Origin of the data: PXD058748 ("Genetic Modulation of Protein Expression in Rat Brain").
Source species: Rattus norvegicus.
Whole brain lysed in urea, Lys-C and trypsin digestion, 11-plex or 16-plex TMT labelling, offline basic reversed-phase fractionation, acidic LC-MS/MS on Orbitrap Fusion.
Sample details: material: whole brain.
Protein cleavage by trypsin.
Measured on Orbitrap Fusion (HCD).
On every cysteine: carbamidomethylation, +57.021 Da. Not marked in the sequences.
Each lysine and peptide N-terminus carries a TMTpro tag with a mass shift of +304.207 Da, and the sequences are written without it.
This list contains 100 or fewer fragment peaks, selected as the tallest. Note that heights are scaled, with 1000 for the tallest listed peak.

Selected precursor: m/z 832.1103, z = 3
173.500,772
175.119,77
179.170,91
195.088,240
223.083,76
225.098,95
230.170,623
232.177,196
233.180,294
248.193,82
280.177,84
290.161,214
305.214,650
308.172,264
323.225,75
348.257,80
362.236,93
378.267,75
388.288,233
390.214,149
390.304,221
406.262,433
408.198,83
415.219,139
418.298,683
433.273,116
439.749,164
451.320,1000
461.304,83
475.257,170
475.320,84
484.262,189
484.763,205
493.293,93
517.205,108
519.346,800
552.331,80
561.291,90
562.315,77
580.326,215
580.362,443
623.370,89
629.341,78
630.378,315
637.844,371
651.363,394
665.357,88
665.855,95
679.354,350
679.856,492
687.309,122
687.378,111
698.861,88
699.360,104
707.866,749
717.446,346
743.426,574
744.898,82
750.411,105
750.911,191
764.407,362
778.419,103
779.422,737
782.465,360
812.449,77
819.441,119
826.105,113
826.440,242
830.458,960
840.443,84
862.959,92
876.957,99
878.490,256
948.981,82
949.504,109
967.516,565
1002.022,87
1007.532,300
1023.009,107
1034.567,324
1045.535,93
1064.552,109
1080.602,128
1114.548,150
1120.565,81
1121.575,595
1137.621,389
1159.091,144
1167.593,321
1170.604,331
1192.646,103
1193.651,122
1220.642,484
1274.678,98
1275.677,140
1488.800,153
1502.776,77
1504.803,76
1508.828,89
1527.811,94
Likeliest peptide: TSSAQVEGGVHGLHSYEK (0.99)
Monoisotopic mass: 2493.3109 Da; Precursor mass error: -0.7 ppm; Organism: Rattus norvegicus; Precursor neutral mass: 2493.309 Da
Annotated peaks: {"451.320": "y1", "580.362": "y2", "743.426": "y3", "830.458": "y4", "967.516": "y5", "484.262": "y5^2", "1080.602": "y6", "1137.621": "y7", "1274.678": "y8", "637.844": "y8^2", "687.378": "y9^2", "406.262": "b1", "493.293": "b2", "580.326": "b3", "651.363": "b4", "779.422": "b5", "878.490": "b6", "1007.532": "b7", "1064.552": "b8", "1121.575": "b9", "1220.642": "b10", "679.354": "b11^2", "707.866": "b12^2", "1527.811": "b13", "764.407": "b13^2", "812.449": "y4-H2O", "949.504": "y5-H2O", "475.257": "y5-H2O^2", "562.315": "b3-H2O", "698.861": "b12-H2O^2", "948.981": "b16-H2O^2", "378.267": "a1", "552.331": "a3", "623.370": "a4", "1192.646": "a10", "826.105": "prec-H2O^3", "826.440": "prec-NH3^3", "195.088": "int. HG", "225.098": "int. HS", "308.172": "int. HGL", "517.205": "int. HSYE", "305.214": "whole tag", "484.763": "y5^2 iso1", "679.856": "b11^2 iso1", "699.360": "b12-H2O^2 iso1", "1193.651": "a10 iso1", "1275.677": "y8 iso1"}